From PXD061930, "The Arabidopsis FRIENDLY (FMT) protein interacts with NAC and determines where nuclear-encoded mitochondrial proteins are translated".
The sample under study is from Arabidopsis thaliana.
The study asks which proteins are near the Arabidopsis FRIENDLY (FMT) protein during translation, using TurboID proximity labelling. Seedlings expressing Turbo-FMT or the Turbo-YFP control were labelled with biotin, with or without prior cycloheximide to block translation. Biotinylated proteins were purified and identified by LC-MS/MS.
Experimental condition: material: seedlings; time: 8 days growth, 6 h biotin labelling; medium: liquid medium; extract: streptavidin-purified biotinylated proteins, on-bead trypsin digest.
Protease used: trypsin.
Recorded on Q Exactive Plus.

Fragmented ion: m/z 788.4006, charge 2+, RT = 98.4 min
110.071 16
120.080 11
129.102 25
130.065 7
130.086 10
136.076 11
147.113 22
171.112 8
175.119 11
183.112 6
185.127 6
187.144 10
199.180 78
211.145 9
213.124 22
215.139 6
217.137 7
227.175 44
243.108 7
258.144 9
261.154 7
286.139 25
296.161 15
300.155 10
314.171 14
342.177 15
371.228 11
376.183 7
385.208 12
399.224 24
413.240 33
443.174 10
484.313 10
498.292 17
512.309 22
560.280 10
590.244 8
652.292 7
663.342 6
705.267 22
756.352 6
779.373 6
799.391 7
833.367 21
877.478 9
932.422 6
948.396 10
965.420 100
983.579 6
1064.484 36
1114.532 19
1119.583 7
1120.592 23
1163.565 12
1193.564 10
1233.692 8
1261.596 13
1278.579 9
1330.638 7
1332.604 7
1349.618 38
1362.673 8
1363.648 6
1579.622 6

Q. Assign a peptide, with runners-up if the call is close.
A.
1. IIADVVPSEEFDKN	0.99

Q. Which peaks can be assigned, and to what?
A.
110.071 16 unknown
120.080 11 imm. F
129.102 25 unknown
130.065 7 unknown
130.086 10 unknown
136.076 11 unknown
147.113 22 unknown
171.112 8 unknown
175.119 11 unknown
183.112 6 unknown
185.127 6 internal IA
187.144 10 unknown
199.180 78 a(2)
211.145 9 unknown
213.124 22 unknown
215.139 6 unknown
217.137 7 unknown
227.175 44 b(2)
243.108 7 unknown
258.144 9 unknown
261.154 7 y(2)
286.139 25 internal ADV
296.161 15 unknown
300.155 10 internal IAD
314.171 14 internal DVV
342.177 15 unknown
371.228 11 unknown
376.183 7 y(3)
385.208 12 internal ADVV
399.224 24 internal IADV
413.240 33 b(4)
443.174 10 internal PSEE
484.313 10 a(5)
498.292 17 unknown
512.309 22 b(5)
560.280 10 unknown
590.244 8 internal PSEEF
652.292 7 y(5)
663.342 6 unknown
705.267 22 internal PSEEFD
756.352 6 unknown
779.373 6 unknown
799.391 7 unknown
833.367 21 unknown
877.478 9 unknown
932.422 6 unknown
948.396 10 y(8)-NH3
965.420 100 y(8)
983.579 6 unknown
1064.484 36 y(9)
1114.532 19 unknown
1119.583 7 unknown
1120.592 23 unknown
1163.565 12 y(10)
1193.564 10 unknown
1233.692 8 unknown
1261.596 13 unknown
1278.579 9 y(11)
1330.638 7 unknown
1332.604 7 y(12)-NH3
1349.618 38 y(12)
1362.673 8 unknown
1363.648 6 unknown
1579.622 6 unknown

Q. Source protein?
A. ATP-dependent Clp protease proteolytic subunit-related protein 3, chloroplastic (CLPR3, Q8L770), residues 310 to 323; it is shared, with other genes numbering 4.

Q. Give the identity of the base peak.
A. Assignment for m/z 965.420: y(8), i.e. the last 8 residues (PSEEFDKN), charge 1+.

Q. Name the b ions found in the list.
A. b2, b4 and b5.

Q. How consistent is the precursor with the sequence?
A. Calculated m/z: 788.3987; error: +2.4 ppm.